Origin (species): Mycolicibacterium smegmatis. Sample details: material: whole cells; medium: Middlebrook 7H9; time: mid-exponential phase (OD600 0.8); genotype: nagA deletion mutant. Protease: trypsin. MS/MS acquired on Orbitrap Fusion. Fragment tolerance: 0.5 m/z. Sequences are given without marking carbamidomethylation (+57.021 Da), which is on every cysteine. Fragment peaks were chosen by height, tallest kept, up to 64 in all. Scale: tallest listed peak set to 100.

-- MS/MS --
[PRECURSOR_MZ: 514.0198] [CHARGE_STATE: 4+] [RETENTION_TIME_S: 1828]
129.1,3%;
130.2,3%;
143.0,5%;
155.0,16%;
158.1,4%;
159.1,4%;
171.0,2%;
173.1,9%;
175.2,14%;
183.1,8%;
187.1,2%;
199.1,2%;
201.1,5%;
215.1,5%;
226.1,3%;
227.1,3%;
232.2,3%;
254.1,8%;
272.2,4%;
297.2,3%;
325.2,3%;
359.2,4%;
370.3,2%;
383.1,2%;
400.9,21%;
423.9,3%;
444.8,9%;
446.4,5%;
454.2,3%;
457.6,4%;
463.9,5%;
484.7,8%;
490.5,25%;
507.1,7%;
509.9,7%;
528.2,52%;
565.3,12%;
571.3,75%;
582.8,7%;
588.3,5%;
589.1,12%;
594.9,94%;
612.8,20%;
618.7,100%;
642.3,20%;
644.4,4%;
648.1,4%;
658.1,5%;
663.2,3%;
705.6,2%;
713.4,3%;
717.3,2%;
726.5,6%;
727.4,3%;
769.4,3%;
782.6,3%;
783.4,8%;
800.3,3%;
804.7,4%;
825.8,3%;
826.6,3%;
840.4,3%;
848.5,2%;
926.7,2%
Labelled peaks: y1 +R = 175.2, y3 +AL = 359.2, y6 +DAV = 644.4, y7^2+ +R = 400.9, y10^2+ +YPD = 588.3, y11^3+ +R = 444.8, y12^3+ +H = 490.5, y13^3+ +L = 528.2, y14^3+ +E = 571.3, y15^3+ +A = 594.9, y16^3+ +A = 618.7, y17^3+ +A = 642.3, b2 +EA = 201.1, b3 +A = 272.2, y1-NH3 = 158.1, b2-H2O = 183.1, b3-H2O = 254.1, b4-H2O = 325.2, b5-H2O = 454.2, a2 = 173.1, y12-H2O^3+ or y12-NH3^3+ = 484.7
Shortlist:
1) EAAAELHRYPDRDAVALR 99%
Monoisotopic mass: 2052.0501 Da
Precursor error: +0.0 ppm
Cleavages seen: 12 of 17
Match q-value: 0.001
Source protein: Histidinol-phosphate aminotransferase (hisC, A0QX82)
Observed mass: 2052.050 Da
Residues the ladder does not order: Y9-D11, D13-V15, A16-L17